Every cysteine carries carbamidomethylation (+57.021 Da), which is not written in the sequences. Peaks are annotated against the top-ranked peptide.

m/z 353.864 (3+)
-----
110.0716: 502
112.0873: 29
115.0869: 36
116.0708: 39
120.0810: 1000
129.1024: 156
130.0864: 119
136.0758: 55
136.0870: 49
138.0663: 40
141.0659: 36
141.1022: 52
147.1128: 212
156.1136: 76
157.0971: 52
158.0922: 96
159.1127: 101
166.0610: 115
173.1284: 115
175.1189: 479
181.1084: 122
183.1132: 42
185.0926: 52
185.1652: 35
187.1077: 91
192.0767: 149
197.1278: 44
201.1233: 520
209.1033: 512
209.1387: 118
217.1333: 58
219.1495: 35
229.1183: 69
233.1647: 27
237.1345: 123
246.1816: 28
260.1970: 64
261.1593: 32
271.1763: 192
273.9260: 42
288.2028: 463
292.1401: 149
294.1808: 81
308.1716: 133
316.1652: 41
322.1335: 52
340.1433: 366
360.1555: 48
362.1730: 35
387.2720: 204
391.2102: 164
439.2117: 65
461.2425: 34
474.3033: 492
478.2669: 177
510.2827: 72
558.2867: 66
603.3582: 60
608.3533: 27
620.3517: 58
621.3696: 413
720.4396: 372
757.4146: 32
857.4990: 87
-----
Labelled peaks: 175.1189 y1+ +R; 288.2028 y2+ +L; 387.2720 y3+ +V; 474.3033 y4+ +S; 621.3696 y5+ +F; 720.4396 y6+ +V; 857.4990 y7+ +H; 340.1433 b3+ +MAH; 439.2117 b4+ +V; 158.0922 y1-NH3+; 271.1763 y2-NH3+; 603.3582 y5-H2O+; 322.1335 b3-H2O+; 159.1127 int(SV-CO); 181.1084 int(AH-CO); 187.1077 int(SV); 209.1033 int(AH); 209.1387 int(HV-CO); 237.1345 int(HV); 308.1716 int(AHV); 110.0716 imm(H); 112.0873 imm(R-NH3); 120.0810 imm(F)
Likeliest peptide: MAHVFSVLR [confident, 99%]
Calculated monoisotopic mass: 1058.5695 Da; Share of listed intensity explained: 65%; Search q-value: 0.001; Precursor neutral mass: 1058.570 Da; Order not fixed by the main ion series: M1-A2

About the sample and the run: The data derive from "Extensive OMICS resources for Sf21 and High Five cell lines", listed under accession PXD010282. Organisms in this study: Spodoptera frugiperda and Trichoplusia ni. Experimental condition: strain: Sf21; material: cells; extract: tryptic peptides, high pH reversed-phase prefractionated; method: MaxQuant Andromeda peak list, HCD FTMS. Protein digestion was performed with trypsin. Note that fragments of known charge are reported as if singly charged.